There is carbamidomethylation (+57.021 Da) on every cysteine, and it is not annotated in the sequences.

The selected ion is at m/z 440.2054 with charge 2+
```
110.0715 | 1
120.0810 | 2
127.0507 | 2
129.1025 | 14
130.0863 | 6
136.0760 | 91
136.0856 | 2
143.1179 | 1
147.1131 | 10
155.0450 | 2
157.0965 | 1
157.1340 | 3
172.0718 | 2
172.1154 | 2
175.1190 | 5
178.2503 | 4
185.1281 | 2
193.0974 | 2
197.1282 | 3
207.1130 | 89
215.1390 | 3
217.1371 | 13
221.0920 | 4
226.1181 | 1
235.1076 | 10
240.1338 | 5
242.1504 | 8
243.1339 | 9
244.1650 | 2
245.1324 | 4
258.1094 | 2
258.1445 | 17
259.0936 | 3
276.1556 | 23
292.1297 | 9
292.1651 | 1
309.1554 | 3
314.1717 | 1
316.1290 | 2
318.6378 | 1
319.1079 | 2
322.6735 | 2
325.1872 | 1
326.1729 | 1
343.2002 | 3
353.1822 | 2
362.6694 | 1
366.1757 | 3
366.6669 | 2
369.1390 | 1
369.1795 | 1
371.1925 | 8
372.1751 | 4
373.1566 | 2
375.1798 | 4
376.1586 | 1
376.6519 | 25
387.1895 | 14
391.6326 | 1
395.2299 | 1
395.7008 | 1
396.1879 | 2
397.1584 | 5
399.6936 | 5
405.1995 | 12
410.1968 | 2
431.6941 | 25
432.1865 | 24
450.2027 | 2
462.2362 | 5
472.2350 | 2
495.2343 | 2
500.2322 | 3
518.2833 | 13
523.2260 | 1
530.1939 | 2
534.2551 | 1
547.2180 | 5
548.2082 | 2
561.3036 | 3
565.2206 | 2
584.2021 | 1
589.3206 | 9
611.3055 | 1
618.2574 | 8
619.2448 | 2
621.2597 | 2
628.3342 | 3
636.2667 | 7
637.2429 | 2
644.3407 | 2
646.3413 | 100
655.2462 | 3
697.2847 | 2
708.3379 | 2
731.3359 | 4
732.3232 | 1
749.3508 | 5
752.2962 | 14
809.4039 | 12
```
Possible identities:
1. GNM(ox)VWEK [probable]
Monoisotopic mass: 878.3956 Da | Matched intensity: 15% | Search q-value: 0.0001 | Residues whose order the peaks leave open: G1-N2
What each peak is: y1 at 147.1131, y2 at 276.1556, y3 at 462.2362, y4 at 561.3036, y5 at 708.3379, b2 at 172.0718, b3 at 319.1079, y1-H2O at 129.1025, y1-NH3 at 130.0863, y2-H2O at 258.1445, y5-CH4SO at 644.3407, b2-NH3 at 155.0450, prec-NH3^2 at 431.6941
Further peaks fit a co-eluting peptide: AYGALEEK, charge 2, m/z 440.72; its peaks: b2 at 235.1076, b3 at 292.1297, y3 at 405.1995, y4 at 518.2833, y5 at 589.3206, y6 at 646.3413, y7 at 809.4039

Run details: organism=Moorella thermoacetica ATCC 39073. Experimental condition: strain: ATCC 39073. Enzyme used for proteolysis: trypsin. MS2 spectra: HCD, acquired on Orbitrap Fusion Lumos.